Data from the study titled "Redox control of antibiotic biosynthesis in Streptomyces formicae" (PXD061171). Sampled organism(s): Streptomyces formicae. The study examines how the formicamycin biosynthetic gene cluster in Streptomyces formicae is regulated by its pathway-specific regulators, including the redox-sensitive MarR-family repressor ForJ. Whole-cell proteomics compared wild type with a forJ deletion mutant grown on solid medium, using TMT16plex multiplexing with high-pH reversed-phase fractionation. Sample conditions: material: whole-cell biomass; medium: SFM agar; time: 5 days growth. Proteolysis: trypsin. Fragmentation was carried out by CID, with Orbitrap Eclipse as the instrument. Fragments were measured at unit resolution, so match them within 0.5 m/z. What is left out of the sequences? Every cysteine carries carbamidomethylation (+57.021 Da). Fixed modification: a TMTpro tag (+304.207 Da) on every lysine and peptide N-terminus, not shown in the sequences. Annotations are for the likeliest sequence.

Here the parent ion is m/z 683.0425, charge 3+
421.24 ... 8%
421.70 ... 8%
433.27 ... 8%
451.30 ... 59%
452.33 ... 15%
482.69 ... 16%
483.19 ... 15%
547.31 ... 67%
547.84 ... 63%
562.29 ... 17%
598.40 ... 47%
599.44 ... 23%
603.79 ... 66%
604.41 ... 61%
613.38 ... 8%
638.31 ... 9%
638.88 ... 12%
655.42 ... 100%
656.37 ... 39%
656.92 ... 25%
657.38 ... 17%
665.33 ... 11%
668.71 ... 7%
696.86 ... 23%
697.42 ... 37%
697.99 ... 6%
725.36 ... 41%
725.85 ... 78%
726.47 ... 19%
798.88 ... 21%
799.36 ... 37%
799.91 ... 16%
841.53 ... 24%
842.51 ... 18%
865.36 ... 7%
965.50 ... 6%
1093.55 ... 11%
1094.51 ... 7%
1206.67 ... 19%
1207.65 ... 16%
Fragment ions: 421.24 -> y4++, 451.30 -> y1, 452.33 -> y1 isotope, 482.69 -> b6++, 547.31 -> b7++, 598.40 -> y2, 599.44 -> y2 isotope, 603.79 -> b8++, 638.31 -> y3-NH3, 655.42 -> y3, 656.37 -> y3 isotope, 696.86 -> b9++, 725.85 -> b10++, 799.36 -> b11++, 841.53 -> y4, 865.36 -> b5, 1093.55 -> b7, 1094.51 -> b7 isotope, 1206.67 -> b8, 1207.65 -> b8 isotope
Peptide candidates:
  YDPNAVELWGFK (secure)
Calculated monoisotopic mass: 2046.1072 Da
Precursor error: -0.7 ppm
Matched intensity: 62%
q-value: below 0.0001
Source protein: Tat pathway signal sequence domain protein (KY5_2926, A0A291Q935)
Residues: 202-213
Taxon: Streptomyces formicae
Measured neutral mass: 2046.106 Da
Residues the ladder does not order: Y1-A5